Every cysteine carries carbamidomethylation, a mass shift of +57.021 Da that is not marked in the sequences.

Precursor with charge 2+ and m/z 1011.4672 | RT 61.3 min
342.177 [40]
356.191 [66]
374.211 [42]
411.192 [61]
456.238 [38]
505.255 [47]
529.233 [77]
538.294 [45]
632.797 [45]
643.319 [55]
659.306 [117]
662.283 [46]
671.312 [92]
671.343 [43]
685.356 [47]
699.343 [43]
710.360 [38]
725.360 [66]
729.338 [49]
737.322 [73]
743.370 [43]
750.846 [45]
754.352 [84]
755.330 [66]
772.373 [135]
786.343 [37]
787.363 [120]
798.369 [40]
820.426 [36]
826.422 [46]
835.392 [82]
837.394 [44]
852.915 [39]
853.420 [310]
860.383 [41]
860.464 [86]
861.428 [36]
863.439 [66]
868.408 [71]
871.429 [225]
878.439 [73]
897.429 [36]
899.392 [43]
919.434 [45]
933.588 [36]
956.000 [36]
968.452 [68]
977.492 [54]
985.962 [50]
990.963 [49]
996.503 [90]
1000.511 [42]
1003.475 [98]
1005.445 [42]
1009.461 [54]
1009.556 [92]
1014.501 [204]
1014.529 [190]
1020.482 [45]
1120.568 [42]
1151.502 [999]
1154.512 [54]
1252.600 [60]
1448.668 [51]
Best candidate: QNIEWTVPEGGGGPAYSLM[Oxidation] 0.90
Modifications: oxidation on M19; Molecular formula: C89H132N22O30S; Theoretical neutral mass: 2020.9200 Da; Precursor error: -0.1 ppm; Share of listed intensity explained: 40%; Neutral mass: 2020.920 Da; Order taken from the database: Q1-I3, E4-W5, P8-G12, G13-A15, Y16-M19
Explained peaks: y12 = 1151.502 | b7-H2O = 853.420 | b7 = 871.429 | b6 = 772.373 | b5 = 671.312 | y7 = 754.352 | y4 = 529.233 | b3 = 356.191 | b6-NH3 = 755.330 | a5 = 643.319

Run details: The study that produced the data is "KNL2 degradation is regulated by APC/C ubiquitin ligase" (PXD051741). Sample origin: Arabidopsis thaliana. GS-tagged KNL2 was affinity-purified on IgG magnetic beads from PSB-D cell extracts, separated by SDS-PAGE, and the gel lanes were sliced and digested in-gel with trypsin. Peptides were run on a C18 nanoLC coupled to a maXis plus UHR-QTOF with DDA and CID. Experimental condition: extract: IgG bead affinity purification, in-gel tryptic digest. Cleaved with trypsin. Analysis was carried out on maXis.